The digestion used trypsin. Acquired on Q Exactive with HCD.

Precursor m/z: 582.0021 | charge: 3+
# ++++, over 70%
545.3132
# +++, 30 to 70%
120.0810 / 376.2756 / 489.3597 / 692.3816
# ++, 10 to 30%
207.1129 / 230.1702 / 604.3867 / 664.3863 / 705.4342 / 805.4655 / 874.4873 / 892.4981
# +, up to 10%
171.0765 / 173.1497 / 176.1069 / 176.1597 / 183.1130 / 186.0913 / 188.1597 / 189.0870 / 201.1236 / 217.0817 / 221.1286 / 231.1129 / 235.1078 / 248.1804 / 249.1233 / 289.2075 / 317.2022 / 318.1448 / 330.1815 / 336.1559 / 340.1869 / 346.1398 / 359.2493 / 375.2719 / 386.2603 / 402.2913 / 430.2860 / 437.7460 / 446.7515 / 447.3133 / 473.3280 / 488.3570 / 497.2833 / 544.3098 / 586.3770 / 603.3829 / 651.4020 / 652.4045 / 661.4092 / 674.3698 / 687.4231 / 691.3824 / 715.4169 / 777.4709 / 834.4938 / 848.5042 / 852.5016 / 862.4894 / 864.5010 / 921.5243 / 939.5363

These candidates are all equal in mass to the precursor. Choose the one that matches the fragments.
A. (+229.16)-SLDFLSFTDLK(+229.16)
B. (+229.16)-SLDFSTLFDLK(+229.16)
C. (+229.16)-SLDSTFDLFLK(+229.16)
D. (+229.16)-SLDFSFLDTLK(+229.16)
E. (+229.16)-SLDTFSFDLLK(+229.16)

A

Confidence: 0.99
Assignments: 545.31 -> b3 | 692.38 -> b4 | 120.08 -> imm. F | 489.36 -> y2 | 376.28 -> y1 | 604.39 -> y3 | 874.49 -> b6-H2O | 705.43 -> y4 | 805.47 -> b5 | 230.17 -> cleaved tag | 207.11 -> int(SF-CO) | 892.50 -> b6 | 664.39 -> a4 | 317.20 -> b1 | 777.47 -> a5 | 430.29 -> b2 | 235.11 -> int(SF) | 852.50 -> y5 | 939.54 -> y6 | 217.08 -> int(TD) | 201.12 -> int(LS) | 231.11 -> int(FT-H2O) | 864.50 -> a6 | 921.52 -> y6-H2O | 221.13 -> int(FT-CO) | 402.29 -> a2 | 249.12 -> int(FT) | 318.14 -> int(SFT-H2O) | 183.11 -> int(LS-H2O) | 586.38 -> y3-H2O | 189.09 -> int(TD-CO) | 834.49 -> y5-H2O | 687.42 -> y4-H2O | 336.16 -> int(SFT) | 289.21 -> a1 | 359.25 -> y1-NH3 | 674.37 -> b4-H2O